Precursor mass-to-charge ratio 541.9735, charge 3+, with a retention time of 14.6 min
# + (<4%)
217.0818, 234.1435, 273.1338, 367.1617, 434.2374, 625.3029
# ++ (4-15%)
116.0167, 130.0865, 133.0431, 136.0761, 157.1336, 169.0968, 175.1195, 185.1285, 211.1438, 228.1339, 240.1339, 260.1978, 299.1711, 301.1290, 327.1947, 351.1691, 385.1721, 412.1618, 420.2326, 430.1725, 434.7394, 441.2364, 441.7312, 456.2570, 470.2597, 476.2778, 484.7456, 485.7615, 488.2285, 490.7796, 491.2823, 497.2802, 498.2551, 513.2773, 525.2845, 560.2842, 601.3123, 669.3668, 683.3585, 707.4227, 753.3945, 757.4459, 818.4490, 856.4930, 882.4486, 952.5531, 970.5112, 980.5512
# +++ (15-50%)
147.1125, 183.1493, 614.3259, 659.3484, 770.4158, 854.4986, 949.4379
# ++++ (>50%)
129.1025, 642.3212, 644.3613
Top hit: RVAEGEKPLPASELK
Confidence in the match: 99%
Alternatives: n/a
Mods: none; Calculated monoisotopic mass: 1622.8992 Da; Error: -0.3 ppm; Share of listed intensity explained: 64%; Bond coverage: 8 of 14; From protein: DNA topoisomerase I (SMACR_04614, A0A8S8ZYZ8); Observed mass: 1622.899 Da
What each peak is: y1-H2O 129.1025, y1-NH3 130.0865, y1 147.1125, int. PA 169.0968, int. PL-CO 183.1493, int. PL 211.1438, int. SE 217.0818, y2 260.1978, int. PASE 385.1721, b8^2+ 434.2374, b4 456.2570, b9^2+ 490.7796, int. PASEL 498.2551, b5 513.2773, a6 614.3259, b6 642.3212, y6 644.3613, b7-NH3 753.3945, y7 757.4459, b7 770.4158, y8 854.4986, a9 952.5531, b9 980.5512
Probably mixed in: IAQGLLHM[Oxidation]GK (2+), giving b2 185.1285, y3 351.1691, y4 488.2285, y5 601.3123, y9 970.5112

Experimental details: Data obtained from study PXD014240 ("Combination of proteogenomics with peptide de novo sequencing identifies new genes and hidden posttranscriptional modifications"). Sample organism: Sordaria macrospora. Sample conditions: strain: R19027 (wild type); genotype: wild type; genome: PRJNA391581; material: mycelium; time: 7 days; medium: BMM liquid medium; method: trypsin digestion, pH 8. Digestion protease: trypsin.